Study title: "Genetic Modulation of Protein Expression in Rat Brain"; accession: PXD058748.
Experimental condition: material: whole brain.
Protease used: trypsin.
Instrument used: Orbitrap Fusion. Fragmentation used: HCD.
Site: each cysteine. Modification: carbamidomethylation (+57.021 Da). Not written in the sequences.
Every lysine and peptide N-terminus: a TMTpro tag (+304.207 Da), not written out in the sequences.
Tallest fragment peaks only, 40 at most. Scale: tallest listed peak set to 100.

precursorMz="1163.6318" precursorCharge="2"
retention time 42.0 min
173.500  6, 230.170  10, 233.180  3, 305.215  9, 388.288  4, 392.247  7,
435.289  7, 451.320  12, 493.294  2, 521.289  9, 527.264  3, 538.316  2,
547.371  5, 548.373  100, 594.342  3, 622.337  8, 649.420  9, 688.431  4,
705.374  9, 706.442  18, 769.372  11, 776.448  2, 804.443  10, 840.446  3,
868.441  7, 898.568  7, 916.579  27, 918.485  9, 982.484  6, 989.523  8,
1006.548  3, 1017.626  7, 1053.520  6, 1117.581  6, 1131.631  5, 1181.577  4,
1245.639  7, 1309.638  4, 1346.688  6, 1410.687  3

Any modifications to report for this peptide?
Yes. Present: oxidation on M4.

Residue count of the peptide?
Residue count: 16.

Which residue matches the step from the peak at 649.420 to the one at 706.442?
Here the gap is 57.022, a match for glycine (G) with its residue mass of 57.021.

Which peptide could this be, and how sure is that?
SETM(+15.99)VNAQQTPLGTPK
Match probability: 99%

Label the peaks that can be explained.
451.320: y1
548.373: y2
649.420: y3
706.442: y4
916.579: y6
1017.626: y7
392.247: b1
521.289: b2
622.337: b3
769.372: b4
868.441: b5
982.484: b6
1053.520: b7
1181.577: b8
1309.638: b9
1410.687: b10
688.431: y4-H2O
898.568: y6-H2O
705.374: b4-CH4SO
804.443: b5-CH4SO
918.485: b6-CH4SO
989.523: b7-CH4SO
1117.581: b8-CH4SO
1245.639: b9-CH4SO
1346.688: b10-CH4SO
493.294: a2
594.342: a3
840.446: a5
1131.631: precursor-CH4SO 2+
305.215: cleaved tag